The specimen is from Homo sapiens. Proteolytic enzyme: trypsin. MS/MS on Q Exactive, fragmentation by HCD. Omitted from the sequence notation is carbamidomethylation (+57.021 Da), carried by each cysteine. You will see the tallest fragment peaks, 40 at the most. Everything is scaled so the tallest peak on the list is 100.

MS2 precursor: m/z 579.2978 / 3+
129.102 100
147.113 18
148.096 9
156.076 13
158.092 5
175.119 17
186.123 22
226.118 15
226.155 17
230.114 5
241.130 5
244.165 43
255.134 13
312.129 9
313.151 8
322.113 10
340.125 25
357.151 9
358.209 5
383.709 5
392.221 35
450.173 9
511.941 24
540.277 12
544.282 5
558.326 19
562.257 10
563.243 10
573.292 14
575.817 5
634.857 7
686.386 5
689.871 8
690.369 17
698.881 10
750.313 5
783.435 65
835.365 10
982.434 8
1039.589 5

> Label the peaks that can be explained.
129.10 is y(1)-H2O, 147.11 is y(1), 186.12 is int. GK, 226.12 is int. PQ, 226.16 is y(2)-H2O, 230.11 is int. QT, 244.17 is y(2), 312.13 is a(3), 313.15 is int. PQS, 322.11 is b(3)-H2O, 340.13 is b(3), 358.21 is y(3), 383.71 is y(7)-NH3 2+, 392.22 is y(7) 2+, 450.17 is b(4)-H2O, 511.94 is y(14) 3+, 540.28 is int. PQSLN, 558.33 is y(5), 573.29 is prec-H2O 3+, 575.82 is y(11)-NH3 2+, 634.86 is y(12) 2+, 686.39 is y(6), 689.87 is y(13)-H2O 2+, 690.37 is y(13)-NH3 2+, 698.88 is y(13) 2+, 750.31 is b(7)-H2O, 783.44 is y(7), 1039.59 is y(10)

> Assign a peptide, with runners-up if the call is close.
SDHQTQAGKPQSLNPK
Confidence in the match: 99%
Alternatives: none in contention